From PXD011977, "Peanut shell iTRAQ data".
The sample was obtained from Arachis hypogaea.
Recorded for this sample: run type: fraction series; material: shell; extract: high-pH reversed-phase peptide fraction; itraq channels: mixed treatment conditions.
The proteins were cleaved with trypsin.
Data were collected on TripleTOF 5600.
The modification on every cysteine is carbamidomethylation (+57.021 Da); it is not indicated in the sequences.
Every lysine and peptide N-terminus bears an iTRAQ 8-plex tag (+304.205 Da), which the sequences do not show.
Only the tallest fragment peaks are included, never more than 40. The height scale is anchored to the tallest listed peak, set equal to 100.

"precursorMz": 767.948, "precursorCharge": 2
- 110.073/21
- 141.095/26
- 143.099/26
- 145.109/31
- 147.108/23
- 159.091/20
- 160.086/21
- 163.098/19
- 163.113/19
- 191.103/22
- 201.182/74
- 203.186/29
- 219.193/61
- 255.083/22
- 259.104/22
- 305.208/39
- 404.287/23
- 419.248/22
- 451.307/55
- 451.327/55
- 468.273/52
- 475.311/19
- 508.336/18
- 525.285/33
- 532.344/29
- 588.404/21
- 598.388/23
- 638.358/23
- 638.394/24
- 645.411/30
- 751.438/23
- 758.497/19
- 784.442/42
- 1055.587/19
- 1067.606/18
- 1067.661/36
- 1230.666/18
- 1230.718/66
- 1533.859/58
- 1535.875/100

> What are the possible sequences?
YGLIGEFK
Assignment confidence: secure

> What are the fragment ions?
* 451.327 = y1
* 468.273 = b1
* 598.388 = y2
* 638.394 = b3
* 784.442 = y4
* 1067.661 = y7

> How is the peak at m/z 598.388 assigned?
m/z 598.388 is due to y2, that is, the last 2 residues (FK), charge 1+.

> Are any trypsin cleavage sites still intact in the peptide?
No missed sites.

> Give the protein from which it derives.
Xylose isomerase (Ahy_B03g064806, A0A445A0D9), residues 322 to 329; number of other genes with the same peptide: 3.

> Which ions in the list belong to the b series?
b1 and b3.